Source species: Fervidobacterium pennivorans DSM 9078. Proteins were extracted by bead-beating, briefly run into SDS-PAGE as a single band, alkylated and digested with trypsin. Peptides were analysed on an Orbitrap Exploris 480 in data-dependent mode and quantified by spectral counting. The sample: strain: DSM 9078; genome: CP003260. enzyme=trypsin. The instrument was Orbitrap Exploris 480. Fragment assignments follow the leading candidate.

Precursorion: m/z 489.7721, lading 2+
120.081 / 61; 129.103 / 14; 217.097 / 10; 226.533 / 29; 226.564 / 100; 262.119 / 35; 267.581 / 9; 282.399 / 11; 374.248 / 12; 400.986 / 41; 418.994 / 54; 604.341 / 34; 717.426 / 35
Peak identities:
- 120.081: immonium F
- 262.119: b2
- 717.426: y6
- 604.341: y5
- 129.103: y1-H2O
- 374.248: y3
Proposed peptides:
* FNLTEARK (confidence 0.90)
Elemental formula: C43H71N13O13 | Calculated monoisotopic mass: 977.5294 Da | Error: +0.2 ppm | From protein: ABC-type dipeptide transport system, periplasmic component (Ferpe_2007, H9UEW1) | Location: 418-425